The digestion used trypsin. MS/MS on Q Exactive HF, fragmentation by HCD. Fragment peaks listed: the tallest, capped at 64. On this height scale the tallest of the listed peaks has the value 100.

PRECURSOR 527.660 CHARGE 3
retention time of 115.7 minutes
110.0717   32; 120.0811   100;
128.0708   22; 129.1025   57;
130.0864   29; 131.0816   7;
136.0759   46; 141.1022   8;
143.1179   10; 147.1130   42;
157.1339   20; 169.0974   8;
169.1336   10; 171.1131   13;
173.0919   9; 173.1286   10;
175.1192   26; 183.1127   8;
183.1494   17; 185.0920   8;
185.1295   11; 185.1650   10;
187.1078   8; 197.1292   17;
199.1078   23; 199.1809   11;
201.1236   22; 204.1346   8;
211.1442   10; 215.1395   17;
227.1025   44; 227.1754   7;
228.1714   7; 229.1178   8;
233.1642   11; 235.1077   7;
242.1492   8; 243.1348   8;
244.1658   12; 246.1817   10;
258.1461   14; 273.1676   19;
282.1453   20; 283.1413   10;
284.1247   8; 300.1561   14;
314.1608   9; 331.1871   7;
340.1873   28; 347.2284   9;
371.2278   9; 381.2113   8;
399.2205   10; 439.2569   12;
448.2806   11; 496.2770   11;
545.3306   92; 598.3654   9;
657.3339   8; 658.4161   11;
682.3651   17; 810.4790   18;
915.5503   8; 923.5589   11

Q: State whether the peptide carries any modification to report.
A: None to report.

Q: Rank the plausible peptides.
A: VKPEIVSGLIPTTVK (99%)

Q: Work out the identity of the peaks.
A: 129.1025: y1-H2O, 130.0864: y1-NH3, 147.1130: y1, 211.1442: b2-NH3, 228.1714: b2, 246.1817: y2, 258.1461: int SGL, 273.1676: y5++, 282.1453: int PTT-H2O, 300.1561: int PTT, 340.1873: int PEI, 347.2284: y3, 371.2278: int SGLI, 439.2569: int PEIV, 448.2806: y4, 545.3306: y5, 658.4161: y6, 810.4790: b8, 915.5503: y9, 923.5589: b9

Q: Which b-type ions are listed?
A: b2, b8 and b9.

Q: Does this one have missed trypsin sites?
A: No site was missed.

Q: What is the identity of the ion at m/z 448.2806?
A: m/z 448.2806 is due to y4, that is, the last 4 residues (TTVK), charge 1+.